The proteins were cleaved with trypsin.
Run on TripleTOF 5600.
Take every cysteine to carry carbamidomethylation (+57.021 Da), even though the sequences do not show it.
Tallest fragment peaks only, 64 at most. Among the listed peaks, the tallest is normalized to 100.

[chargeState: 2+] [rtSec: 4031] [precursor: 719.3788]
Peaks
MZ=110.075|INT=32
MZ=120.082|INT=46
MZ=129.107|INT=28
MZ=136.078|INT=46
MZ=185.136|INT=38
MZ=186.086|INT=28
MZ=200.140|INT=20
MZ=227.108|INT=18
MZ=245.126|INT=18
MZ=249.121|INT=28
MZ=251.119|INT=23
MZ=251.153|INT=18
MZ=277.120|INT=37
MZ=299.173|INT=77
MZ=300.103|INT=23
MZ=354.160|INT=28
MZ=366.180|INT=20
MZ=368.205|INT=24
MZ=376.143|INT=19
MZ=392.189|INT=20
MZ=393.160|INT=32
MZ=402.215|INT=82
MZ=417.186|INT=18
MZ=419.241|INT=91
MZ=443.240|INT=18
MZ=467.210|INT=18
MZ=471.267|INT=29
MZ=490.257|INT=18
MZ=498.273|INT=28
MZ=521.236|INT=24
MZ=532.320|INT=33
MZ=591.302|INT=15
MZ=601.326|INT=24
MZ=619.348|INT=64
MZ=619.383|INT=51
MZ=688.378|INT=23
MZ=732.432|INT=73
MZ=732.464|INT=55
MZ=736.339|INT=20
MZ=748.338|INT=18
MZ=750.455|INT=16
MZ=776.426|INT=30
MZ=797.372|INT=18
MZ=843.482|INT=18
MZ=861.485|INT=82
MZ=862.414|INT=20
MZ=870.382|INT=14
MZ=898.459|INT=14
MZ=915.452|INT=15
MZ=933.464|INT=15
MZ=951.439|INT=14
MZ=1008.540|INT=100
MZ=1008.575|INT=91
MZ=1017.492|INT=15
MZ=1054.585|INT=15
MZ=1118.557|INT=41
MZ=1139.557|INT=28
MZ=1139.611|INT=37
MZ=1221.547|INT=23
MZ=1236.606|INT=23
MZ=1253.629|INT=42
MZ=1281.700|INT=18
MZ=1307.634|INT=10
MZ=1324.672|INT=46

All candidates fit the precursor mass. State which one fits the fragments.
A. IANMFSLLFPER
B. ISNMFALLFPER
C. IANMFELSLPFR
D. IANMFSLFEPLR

Answer: C

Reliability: 99%
Ion assignments: {"120.082": "imm(F)", "299.173": "b3", "393.160": "int. NMF", "402.215": "y3-NH3", "419.241": "y3", "532.320": "y4", "619.348": "y5", "732.432": "y6", "843.482": "y7-H2O", "861.485": "y7", "1008.540": "y8", "1139.611": "y9", "1236.606": "y10-NH3", "1253.629": "y10", "1307.634": "y11-NH3", "1324.672": "y11"}